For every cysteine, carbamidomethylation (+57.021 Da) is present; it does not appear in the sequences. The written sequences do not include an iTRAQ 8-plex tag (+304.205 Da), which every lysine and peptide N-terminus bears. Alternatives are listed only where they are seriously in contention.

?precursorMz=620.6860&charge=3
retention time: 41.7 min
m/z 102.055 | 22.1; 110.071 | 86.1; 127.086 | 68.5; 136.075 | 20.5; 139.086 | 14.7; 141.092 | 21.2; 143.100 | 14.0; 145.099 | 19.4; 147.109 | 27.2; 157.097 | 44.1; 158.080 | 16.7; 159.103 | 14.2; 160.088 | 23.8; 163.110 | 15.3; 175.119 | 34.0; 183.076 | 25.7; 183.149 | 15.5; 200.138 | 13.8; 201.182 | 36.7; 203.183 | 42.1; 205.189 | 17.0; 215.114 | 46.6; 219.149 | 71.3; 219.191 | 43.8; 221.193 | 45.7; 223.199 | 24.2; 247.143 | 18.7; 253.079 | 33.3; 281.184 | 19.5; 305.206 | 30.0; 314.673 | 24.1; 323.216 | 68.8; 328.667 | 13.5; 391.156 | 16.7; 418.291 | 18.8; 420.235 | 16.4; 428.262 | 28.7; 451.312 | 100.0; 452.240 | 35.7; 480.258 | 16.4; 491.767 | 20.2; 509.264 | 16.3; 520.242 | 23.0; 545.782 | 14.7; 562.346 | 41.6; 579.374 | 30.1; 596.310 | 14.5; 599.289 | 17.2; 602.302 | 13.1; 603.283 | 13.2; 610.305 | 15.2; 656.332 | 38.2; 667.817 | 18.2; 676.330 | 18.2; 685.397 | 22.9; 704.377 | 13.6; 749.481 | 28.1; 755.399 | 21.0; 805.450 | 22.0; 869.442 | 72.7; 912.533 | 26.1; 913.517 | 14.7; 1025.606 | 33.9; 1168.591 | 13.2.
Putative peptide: M(ox)GFVNIEGLQK 0.99
Formula: C69[13C]14H138N20[15N]2O23S; Monoisotopic mass: 1859.0436 Da; Precursor error: -4.0 ppm; Share of listed intensity explained: 23%; Taxon: Penaeus vannamei; Neutral mass: 1859.036 Da; Order not shown by the fragments: I6-E7
Peaks accounted for: {"y1+": 451.312, "y2+": 579.374, "y4+": 749.481, "b1+": 452.240, "b2+": 509.264, "b3+": 656.332, "b4+": 755.399, "b5+": 869.442, "b8+": 1168.591, "y2-NH3+": 562.346, "imm. E": 102.055}

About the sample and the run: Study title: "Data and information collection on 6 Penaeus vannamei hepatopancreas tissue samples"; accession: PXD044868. The sample comes from Penaeus vannamei. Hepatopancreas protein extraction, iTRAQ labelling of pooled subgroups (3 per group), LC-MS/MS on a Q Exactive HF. The protease here was trypsin. Mass spectrometer used: Q Exactive HF.